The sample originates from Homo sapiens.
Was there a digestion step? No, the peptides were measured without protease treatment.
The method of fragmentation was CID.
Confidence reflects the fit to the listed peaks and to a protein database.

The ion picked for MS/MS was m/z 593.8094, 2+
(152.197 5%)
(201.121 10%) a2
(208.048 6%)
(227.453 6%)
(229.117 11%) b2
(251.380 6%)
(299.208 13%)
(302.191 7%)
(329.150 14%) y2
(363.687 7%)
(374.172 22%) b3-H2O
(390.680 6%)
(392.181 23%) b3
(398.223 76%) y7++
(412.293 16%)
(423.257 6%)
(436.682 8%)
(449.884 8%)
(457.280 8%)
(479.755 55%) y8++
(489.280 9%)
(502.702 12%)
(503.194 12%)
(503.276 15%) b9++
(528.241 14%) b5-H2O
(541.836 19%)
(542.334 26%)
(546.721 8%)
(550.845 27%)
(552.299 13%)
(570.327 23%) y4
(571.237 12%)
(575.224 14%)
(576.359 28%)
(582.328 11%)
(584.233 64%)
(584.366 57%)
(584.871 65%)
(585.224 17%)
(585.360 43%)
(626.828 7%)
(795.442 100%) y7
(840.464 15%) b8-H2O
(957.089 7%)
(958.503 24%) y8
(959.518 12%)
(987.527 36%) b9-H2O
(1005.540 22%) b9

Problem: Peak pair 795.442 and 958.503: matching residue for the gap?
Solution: The residue mass of tyrosine (Y) is 163.063, which matches the gap of 163.061.

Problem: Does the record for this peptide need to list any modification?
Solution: The answer is no.

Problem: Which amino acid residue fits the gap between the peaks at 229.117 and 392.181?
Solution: With a residue mass of 163.063, tyrosine (Y) matches the gap of 163.064.

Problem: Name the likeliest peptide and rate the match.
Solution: EVYPGAKLFY 0.99

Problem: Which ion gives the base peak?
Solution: At m/z 795.442: y7, corresponding to the last 7 residues (PGAKLFY), charge 1+.